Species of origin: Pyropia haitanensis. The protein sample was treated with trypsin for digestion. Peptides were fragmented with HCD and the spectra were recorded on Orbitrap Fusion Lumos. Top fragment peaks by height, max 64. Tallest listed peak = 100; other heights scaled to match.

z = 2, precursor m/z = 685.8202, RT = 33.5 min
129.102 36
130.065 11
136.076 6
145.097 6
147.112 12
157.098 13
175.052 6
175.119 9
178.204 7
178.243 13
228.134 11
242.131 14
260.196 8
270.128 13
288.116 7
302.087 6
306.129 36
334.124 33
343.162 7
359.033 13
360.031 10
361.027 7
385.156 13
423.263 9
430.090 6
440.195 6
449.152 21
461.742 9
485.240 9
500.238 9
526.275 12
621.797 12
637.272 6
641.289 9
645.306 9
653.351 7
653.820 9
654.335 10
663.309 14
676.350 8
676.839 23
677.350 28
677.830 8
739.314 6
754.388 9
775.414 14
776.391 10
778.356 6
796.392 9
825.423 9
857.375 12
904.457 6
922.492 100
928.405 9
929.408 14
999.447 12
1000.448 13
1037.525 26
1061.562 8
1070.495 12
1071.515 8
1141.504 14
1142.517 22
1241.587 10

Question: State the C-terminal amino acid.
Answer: K = lysine.

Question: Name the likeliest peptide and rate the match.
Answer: M[Oxidation]WDPATTEYIK (very strong)

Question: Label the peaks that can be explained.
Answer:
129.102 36 y1-H2O
130.065 11 n/a
136.076 6 Y immonium
145.097 6 n/a
147.112 12 y1
157.098 13 n/a
175.052 6 n/a
175.119 9 n/a
178.204 7 n/a
178.243 13 n/a
228.134 11 n/a
242.131 14 n/a
260.196 8 y2
270.128 13 n/a
288.116 7 n/a
302.087 6 n/a
306.129 36 a2
334.124 33 b2
343.162 7 n/a
359.033 13 n/a
360.031 10 n/a
361.027 7 n/a
385.156 13 n/a
423.263 9 y3
430.090 6 n/a
440.195 6 n/a
449.152 21 b3
461.742 9 y8 2+
485.240 9 n/a
500.238 9 internal PATTE
526.275 12 n/a
621.797 12 n/a
637.272 6 n/a
641.289 9 n/a
645.306 9 n/a
653.351 7 y5
653.820 9 precursor-CH4SO 2+
654.335 10 n/a
663.309 14 n/a
676.350 8 n/a
676.839 23 n/a
677.350 28 n/a
677.830 8 n/a
739.314 6 n/a
754.388 9 y6
775.414 14 n/a
776.391 10 n/a
778.356 6 n/a
796.392 9 n/a
825.423 9 y7
857.375 12 n/a
904.457 6 n/a
922.492 100 y8
928.405 9 n/a
929.408 14 n/a
999.447 12 n/a
1000.448 13 n/a
1037.525 26 y9
1061.562 8 n/a
1070.495 12 n/a
1071.515 8 n/a
1141.504 14 n/a
1142.517 22 n/a
1241.587 10 n/a

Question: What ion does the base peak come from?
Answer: Assignment for m/z 922.492: y8, i.e. the last 8 residues (PATTEYIK), charge 1+.

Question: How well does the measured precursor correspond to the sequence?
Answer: Using the theoretical m/z of 685.8185, one obtains an error of +2.5 ppm.

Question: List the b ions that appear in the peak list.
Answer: b2 and b3.

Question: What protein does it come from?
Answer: Uncharacterized protein (I4F81_000526, A0ACC3BJ32, Pyropia yezoensis), residues 245 to 255; number of other genes with the same peptide: 1.